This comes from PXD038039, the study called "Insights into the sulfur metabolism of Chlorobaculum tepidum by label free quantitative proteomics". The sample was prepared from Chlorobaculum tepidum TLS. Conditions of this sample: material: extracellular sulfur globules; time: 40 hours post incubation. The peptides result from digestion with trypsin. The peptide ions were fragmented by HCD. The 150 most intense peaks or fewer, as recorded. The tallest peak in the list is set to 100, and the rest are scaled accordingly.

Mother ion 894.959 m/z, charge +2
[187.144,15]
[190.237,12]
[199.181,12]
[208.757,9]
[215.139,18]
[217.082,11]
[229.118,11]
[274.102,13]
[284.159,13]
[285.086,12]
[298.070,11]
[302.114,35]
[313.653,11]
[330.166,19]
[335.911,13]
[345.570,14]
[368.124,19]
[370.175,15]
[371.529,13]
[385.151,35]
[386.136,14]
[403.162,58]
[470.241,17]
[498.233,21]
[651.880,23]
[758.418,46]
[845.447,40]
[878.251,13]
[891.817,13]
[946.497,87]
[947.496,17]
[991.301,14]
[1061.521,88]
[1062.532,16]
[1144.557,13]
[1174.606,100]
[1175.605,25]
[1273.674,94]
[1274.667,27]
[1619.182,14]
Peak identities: 758.418 y7; 845.447 y8; 946.497 y9; 1061.521 y10; 1174.606 y11; 1273.674 y12; 302.114 b2; 403.162 b3; 385.151 b3-H2O; 498.233 b4-H2O; 187.144 int TI-CO; 215.139 int TI; 217.082 int DT; 229.118 int LD; 330.166 int DTI; 370.175 int PTGN; 947.496 y9 isotope; 1062.532 y10 isotope; 1175.605 y11 isotope; 1274.667 y12 isotope
First choice: WDTIVLDTSPTGNTLR
Confidence: 0.99
Alternative assignments: -
Mods: none
Molecular formula: C78H125N21O27
Monoisotopic mass: 1787.9054 Da
Intensity explained: 74%
Source protein: arsenite-transporting ATPase (CT0348, Q8KFH8)
Taxon: Chlorobaculum tepidum
Measured neutral mass: 1787.903 Da
Order not fixed by the main ion series: W1-D2, P10-R16